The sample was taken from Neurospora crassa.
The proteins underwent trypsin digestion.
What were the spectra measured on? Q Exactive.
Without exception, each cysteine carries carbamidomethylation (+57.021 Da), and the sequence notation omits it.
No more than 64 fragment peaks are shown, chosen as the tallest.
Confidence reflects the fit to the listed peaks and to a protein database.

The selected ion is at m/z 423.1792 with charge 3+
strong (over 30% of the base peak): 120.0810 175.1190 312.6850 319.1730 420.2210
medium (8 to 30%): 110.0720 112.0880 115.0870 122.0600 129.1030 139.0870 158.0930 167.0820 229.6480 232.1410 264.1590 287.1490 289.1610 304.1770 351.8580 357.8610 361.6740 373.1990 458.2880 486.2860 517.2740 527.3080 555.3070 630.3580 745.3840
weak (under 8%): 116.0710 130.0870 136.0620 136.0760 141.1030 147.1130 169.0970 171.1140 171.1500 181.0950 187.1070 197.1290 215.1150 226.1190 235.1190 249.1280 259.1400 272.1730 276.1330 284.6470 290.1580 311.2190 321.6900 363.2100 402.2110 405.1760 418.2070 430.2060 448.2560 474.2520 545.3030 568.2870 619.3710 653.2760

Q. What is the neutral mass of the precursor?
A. The neutral mass is 1266.516 Da, from (m/z − 1.00728) × 3.

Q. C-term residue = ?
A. The residue is arginine (R).

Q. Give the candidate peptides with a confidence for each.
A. FRS(+79.97)LS(+79.97)PTSGR (confidence 99%)

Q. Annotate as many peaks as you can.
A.
mz,ion
175.1190,y(1)
232.1410,y(2)
319.1730,y(3)
420.2210,y(4)
517.2740,y(5)
259.1400,y(5) 2+
304.1770,b(2)
158.0930,y(1)-NH3
215.1150,y(2)-NH3
402.2110,y(4)-H2O
287.1490,b(2)-NH3
373.1990,b(3)-H3PO4
486.2860,b(4)-H3PO4
653.2760,b(5)-H3PO4
112.0880,immonium R-NH3
120.0810,immonium F

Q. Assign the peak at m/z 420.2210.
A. That peak, m/z 420.2210, is y(4): the last 4 residues (TSGR), charge 1+.